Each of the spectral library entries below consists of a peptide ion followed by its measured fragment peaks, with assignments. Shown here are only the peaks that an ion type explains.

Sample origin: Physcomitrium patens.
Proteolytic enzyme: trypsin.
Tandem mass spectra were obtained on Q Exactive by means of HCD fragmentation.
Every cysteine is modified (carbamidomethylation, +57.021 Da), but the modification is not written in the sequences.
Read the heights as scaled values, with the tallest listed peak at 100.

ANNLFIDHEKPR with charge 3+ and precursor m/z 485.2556
- 894.48 | 24 y(7),
- 781.39 | 44 y(6),
- 666.37 | 25 y(5),
- 634.84 | 35 y(10)++,
- 577.82 | 28 y(9)++,
- 529.32 | 19 y(4),
- 521.28 | 100 y(8)++,
- 447.74 | 45 y(7)++,
- 438.74 | 22 y(7)-H2O++,
- 400.27 | 30 y(3),
- 391.20 | 36 y(6)++,
- 333.69 | 59 y(5)++,
- 300.13 | 17 b(3),
- 272.17 | 44 y(2),
- 186.09 | 51 b(2),
- 175.12 | 31 y(1),
- 169.06 | 41 b(2)-NH3,
- 120.08 | 96 immonium F,
- 110.07 | 20 immonium H
Confidence in the match: 99%

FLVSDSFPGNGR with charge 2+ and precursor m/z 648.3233
- 1035.49 | 57 y(10),
- 936.42 | 69 y(9),
- 849.39 | 19 y(8),
- 734.36 | 35 y(7),
- 500.26 | 59 y(5),
- 483.23 | 6 y(5)-NH3,
- 403.20 | 7 y(4),
- 360.22 | 5 b(3),
- 261.16 | 77 b(2),
- 233.16 | 100 a(2),
- 232.14 | 6 y(2),
- 213.16 | 6 LV internal,
- 185.16 | 5 LV-CO internal,
- 155.08 | 4 PG internal,
- 120.08 | 79 immonium F
Confidence in the match: 99%

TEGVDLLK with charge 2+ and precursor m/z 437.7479
- 773.44 | 10 y(7),
- 755.43 | 4 y(7)-H2O,
- 644.40 | 66 y(6),
- 587.37 | 4 y(5),
- 488.31 | 9 y(4),
- 470.30 | 4 y(4)-H2O,
- 385.21 | 18 GVDL internal,
- 373.28 | 12 y(3),
- 288.12 | 5 b(3),
- 272.12 | 24 GVD internal,
- 260.20 | 19 y(2),
- 231.10 | 29 b(2),
- 229.12 | 5 DL internal,
- 213.09 | 4 b(2)-H2O,
- 203.10 | 100 a(2),
- 201.12 | 4 DL-CO internal,
- 187.07 | 3 EG internal,
- 159.08 | 6 EG-CO internal,
- 157.10 | 4 GV internal,
- 147.11 | 19 y(1),
- 130.09 | 9 y(1)-NH3,
- 129.10 | 14 y(1)-H2O,
- 102.06 | 10 immonium E
Confidence in the match: 99%

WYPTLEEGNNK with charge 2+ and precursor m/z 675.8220
- 1001.49 | 99 y(9),
- 904.44 | 17 y(8),
- 886.42 | 10 y(8)-H2O,
- 803.39 | 21 y(7),
- 690.31 | 22 y(6),
- 561.26 | 12 y(5),
- 501.25 | 39 y(9)++,
- 432.22 | 18 y(4),
- 350.15 | 15 b(2),
- 322.15 | 100 a(2),
- 199.11 | 14 PT internal,
- 181.10 | 7 PT-H2O internal,
- 171.11 | 15 PT-CO internal,
- 159.09 | 16 immonium W,
- 147.11 | 10 y(1),
- 136.08 | 11 immonium Y,
- 129.10 | 14 y(1)-H2O
Confidence in the match: 99%